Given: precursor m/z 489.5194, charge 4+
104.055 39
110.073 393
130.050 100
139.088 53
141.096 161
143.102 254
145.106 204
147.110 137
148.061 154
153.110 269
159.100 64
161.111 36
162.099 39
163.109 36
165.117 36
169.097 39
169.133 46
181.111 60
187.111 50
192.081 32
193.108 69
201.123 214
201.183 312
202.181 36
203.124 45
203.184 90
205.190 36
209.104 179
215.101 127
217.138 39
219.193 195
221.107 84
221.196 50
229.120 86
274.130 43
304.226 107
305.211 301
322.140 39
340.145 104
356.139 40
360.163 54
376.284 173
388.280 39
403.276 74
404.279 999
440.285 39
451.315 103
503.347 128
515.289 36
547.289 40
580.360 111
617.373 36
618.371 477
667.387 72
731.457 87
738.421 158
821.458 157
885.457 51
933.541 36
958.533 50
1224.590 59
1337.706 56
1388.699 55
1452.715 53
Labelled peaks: 148.061 is y1; 580.360 is y2; 667.387 is y3; 738.421 is y4; 885.457 is y5; 547.289 is y7++; 1224.590 is y8; 1337.706 is y9; 1452.715 is y10; 404.279 is b1; 503.347 is b2; 618.371 is b3; 731.457 is b4; 933.541 is b6; 130.050 is y1-H2O; 821.458 is y5-CH4SO; 1388.699 is y10-CH4SO; 376.284 is a1; 201.123 is internal DL-CO; 209.104 is internal AH; 215.101 is internal VD; 229.120 is internal DL; 340.145 is internal MAH; 356.139 is internal AHM[Oxidation]; 104.055 is immonium M; 110.073 is immonium H; 305.211 is whole tag
Candidate: [iTRAQ8plex]-VVDLMAHM[Oxidation]ASK[iTRAQ8plex]E
Probability: 0.98
Elemental formula: C70[13C]14H143N21[15N]2O25S2; Calculated mass: 1954.0477 Da; Intensity explained: 59%; Backbone bonds with an ion: 11 of 11; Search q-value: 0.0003; Protein's organism: Homo sapiens; Order not shown by the fragments: none

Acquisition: The sample was prepared from Homo sapiens. Sample details: strain: Calu-3; material: cells. Proteins were subjected to digestion with trypsin. MS instrument: TripleTOF 5600.